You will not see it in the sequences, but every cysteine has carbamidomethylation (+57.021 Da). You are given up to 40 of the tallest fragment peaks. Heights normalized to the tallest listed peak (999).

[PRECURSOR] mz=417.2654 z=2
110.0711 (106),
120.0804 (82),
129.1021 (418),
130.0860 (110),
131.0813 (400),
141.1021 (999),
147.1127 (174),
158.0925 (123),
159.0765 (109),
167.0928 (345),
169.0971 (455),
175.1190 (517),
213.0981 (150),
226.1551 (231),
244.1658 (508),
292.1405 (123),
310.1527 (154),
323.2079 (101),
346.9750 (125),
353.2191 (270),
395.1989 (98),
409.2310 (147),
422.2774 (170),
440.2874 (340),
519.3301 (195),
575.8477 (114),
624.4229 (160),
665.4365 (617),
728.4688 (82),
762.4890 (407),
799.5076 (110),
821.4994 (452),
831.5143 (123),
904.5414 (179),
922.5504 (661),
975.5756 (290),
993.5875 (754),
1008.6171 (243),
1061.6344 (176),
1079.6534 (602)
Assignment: APPKPVPK
P(correct): 99%
Modified residues: none; Chemical formula: C40H68N10O9; Calculated mass: 832.5171 Da; Mass error: -1.0 ppm; Intensity explained: 41%; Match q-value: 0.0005; Source protein: Ribosome production factor 1 (Rpf1, Q7TND5); Organism: Mus musculus; Residues whose order the peaks leave open: P3-K4, P5-V6
Annotation:
  147.11 y1 +K
  244.17 y2 +P
  440.29 y4 +PV
  665.44 y6 +PK
  762.49 y7 +P
  169.10 b2 +AP
  129.10 y1-H2O
  130.09 y1-NH3
  226.16 y2-H2O
  422.28 y4-H2O
  141.10 a2
  323.21 PPK internal
  519.33 PPKPV internal

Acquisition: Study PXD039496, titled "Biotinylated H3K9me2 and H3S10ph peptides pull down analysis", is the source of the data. Sample origin: Mus musculus. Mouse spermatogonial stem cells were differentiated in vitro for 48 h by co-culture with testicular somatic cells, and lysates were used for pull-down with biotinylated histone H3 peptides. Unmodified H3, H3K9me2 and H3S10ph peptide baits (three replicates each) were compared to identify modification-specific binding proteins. Recorded for this sample: strain: EGFP-SSC cell line; material: spermatogonial stem cell lysate; treatment: H3K9me2 peptide bait; time: 48 h differentiation co-culture; extract: biotin-streptavidin peptide pull-down, on-bead digest. Digestion enzyme: trypsin. MS/MS acquired on Orbitrap Fusion Lumos. Where isotope peaks gave a fragment's charge, it was converted to its singly charged m/z.